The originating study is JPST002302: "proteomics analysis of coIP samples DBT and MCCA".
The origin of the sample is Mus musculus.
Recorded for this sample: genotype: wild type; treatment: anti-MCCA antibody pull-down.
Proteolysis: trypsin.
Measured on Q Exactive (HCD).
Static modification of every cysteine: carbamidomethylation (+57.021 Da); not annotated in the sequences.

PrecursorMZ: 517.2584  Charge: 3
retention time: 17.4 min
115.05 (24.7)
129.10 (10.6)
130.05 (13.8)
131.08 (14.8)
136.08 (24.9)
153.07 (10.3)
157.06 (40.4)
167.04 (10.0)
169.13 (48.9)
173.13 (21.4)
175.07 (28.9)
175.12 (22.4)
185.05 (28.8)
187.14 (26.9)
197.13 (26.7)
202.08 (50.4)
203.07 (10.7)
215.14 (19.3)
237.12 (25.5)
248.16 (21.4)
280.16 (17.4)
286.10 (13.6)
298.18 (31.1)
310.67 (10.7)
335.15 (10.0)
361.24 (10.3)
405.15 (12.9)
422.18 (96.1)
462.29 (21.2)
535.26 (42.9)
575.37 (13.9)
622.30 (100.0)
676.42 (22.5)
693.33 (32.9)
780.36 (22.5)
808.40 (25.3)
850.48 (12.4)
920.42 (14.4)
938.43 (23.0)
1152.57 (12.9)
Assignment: SNPVTLGTSASISCR
Reliability: very high, 99%
Modified residues: only the fixed ones; Formula: C62H108N20O24S; Calculated mass: 1548.7566 Da; Precursor mass error: -2.1 ppm; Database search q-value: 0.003; Observed mass: 1548.753 Da; Termini: one end was not made by the enzyme; Residues the ladder does not order: S1-N2, P3-V4, T5-L6, G7-T8
Assigned peaks: 622.30 -> y5; 422.18 -> y3; 202.08 -> b2; 169.13 -> internal PV-CO; 535.26 -> y4; 693.33 -> y6; 298.18 -> internal PVT; 185.05 -> b2-NH3; 187.14 -> internal TL-CO; 197.13 -> internal PV; 938.43 -> y9; 780.36 -> y7; 175.12 -> y1; 215.14 -> internal TL; 280.16 -> internal PVT-H2O; 920.42 -> y9-H2O; 405.15 -> y3-NH3; 1152.57 -> y11; 335.15 -> y2